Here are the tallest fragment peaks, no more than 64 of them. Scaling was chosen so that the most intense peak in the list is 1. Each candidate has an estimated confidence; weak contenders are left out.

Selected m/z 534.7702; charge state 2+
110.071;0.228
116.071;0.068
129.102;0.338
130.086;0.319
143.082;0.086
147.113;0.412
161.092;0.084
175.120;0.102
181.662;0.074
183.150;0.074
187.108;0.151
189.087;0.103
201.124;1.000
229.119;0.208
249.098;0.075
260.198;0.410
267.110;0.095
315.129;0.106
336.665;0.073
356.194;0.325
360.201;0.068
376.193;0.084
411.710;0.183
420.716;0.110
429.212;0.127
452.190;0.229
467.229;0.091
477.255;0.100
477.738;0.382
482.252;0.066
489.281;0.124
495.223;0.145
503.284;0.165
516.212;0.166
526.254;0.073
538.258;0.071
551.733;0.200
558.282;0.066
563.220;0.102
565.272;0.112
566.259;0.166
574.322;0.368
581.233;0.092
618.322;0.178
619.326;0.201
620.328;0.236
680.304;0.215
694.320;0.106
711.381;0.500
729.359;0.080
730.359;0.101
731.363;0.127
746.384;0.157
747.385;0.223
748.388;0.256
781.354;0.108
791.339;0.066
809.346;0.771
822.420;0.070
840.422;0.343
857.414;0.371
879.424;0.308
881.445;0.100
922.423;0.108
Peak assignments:
- 147.11: y1 +K
- 260.20: y2 +I
- 503.28: y4 +NE
- 574.32: y5 +A
- 711.38: y6 +H
- 356.19: y6++
- 840.42: y7 +E
- 420.72: y7++
- 477.26: y8++ +L
- 229.12: b2 +DL
- 495.22: b4 +EH
- 566.26: b5 +A
- 680.30: b6 +N
- 809.35: b7 +E
- 922.42: b8 +I
- 129.10: y1-H2O
- 130.09: y1-NH3
- 822.42: y7-H2O
- 411.71: y7-H2O++
- 791.34: b7-H2O
- 201.12: a2
- 467.23: a4
- 781.35: a7
- 526.25: parent-NH3++
- 249.10: int. EH-H2O
- 267.11: int. EH
- 315.13: int. ANE
- 452.19: int. EHAN
- 110.07: immonium H
Proposed peptide: DLEHANEIK
Reliability: 99%
Monoisotopic mass: 1067.5247 Da
Taxon: Mycobacterium tuberculosis
Order not fixed by the main ion series: none
Looks chimeric with: STMQELNSR [z=2] - y1 175.12, b2 189.09, y3 376.19, y4 489.28, y5 618.32, y6 746.38

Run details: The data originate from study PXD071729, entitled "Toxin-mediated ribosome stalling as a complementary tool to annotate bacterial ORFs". organism=Mycobacterium tuberculosis H37Rv. The enzyme used for digestion was trypsin. The mass spectrometer used for acquisition was Orbitrap Eclipse.